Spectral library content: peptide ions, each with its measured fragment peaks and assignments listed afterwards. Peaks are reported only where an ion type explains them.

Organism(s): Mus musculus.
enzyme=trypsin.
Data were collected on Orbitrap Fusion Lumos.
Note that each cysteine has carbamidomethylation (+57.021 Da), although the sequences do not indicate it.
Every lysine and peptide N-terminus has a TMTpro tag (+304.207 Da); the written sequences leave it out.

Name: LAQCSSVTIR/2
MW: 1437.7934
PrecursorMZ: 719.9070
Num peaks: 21
101.072 81 Q immonium
112.088 105 R-17 immonium
158.093 101 y1-17
175.119 999 y1
288.204 103 y2
305.216 489 intact tag
372.226 88 y3-17
390.306 195 a1
418.300 494 b1
489.339 302 b2
575.355 124 y5
617.402 269 b3
662.388 204 y6
777.429 164 b4
822.422 96 y7
864.459 141 b5
933.481 183 b6-18
950.488 201 y8
1021.511 532 y9
1134.600 167 b8-17
1264.677 120 b9
Estimated probability: 0.99

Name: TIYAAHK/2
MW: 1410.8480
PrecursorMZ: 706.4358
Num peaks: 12
110.072 479 H immonium
305.216 830 intact tag
406.265 536 b1
451.323 952 y1
519.348 603 b2
588.383 999 y2
659.419 390 y3
682.414 716 b3
730.454 239 y4
753.456 595 b4
824.478 530 b5
893.525 346 y5
Estimated probability: 0.99

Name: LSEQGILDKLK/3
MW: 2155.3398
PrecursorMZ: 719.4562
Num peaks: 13
101.072 140 Q immonium
102.056 111 E immonium
305.215 532 intact tag
390.306 272 a1
418.302 425 b1
451.322 999 y1
505.330 88 b2
564.407 292 y2
634.378 219 b3
762.449 194 b4
819.461 297 b5
932.546 291 b6
1160.664 269 b8
Estimated probability: 0.99